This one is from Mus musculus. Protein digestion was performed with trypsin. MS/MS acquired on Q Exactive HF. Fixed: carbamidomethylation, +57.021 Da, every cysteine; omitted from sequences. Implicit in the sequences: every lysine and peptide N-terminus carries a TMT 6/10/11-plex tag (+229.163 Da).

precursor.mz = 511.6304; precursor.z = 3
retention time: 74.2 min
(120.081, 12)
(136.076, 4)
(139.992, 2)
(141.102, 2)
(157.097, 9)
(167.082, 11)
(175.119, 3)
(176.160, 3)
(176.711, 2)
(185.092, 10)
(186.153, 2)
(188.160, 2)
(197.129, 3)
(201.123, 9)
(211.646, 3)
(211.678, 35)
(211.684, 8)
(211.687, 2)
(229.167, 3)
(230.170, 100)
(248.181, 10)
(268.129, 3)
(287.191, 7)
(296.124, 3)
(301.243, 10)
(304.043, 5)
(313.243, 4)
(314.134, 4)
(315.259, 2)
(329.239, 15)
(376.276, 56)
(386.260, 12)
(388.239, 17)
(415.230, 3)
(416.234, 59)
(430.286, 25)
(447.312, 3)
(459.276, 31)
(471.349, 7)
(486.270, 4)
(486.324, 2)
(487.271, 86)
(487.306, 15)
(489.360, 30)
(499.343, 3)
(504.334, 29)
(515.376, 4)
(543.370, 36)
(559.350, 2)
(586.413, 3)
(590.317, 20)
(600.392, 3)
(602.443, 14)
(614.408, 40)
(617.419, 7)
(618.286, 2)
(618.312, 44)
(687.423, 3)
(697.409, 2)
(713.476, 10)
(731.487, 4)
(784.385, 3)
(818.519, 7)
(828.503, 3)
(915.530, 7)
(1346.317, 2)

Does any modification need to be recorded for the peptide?
None to report.

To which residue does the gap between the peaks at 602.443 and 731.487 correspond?
A residue mass of 129.043, that of glutamate (E), matches the observed gap of 129.044.

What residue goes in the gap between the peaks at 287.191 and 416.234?
Peak-to-peak difference 129.043; matches glutamate (E), residue mass 129.043.

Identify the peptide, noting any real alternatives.
GEAMPSELKL - confident

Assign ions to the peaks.
230.170 is tag ion | 287.191 is b1 | 296.124 is internal PSE-H2O | 314.134 is internal PSE | 388.239 is a2 | 416.234 is b2 | 459.276 is a3 | 471.349 is y2-H2O | 487.271 is b3 | 489.360 is y2 | 590.317 is a4 | 600.392 is internal ELK | 602.443 is y3 | 618.312 is b4 | 687.423 is internal SELK | 713.476 is y4-H2O | 731.487 is y4 | 784.385 is b6-H2O | 818.519 is y5

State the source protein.
Glyoxylate reductase/hydroxypyruvate reductase (Grhpr, Q91Z53), residues 319 to 328.

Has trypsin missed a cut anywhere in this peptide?
1, namely after K9.

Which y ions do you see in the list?
y2, y3, y4 and y5.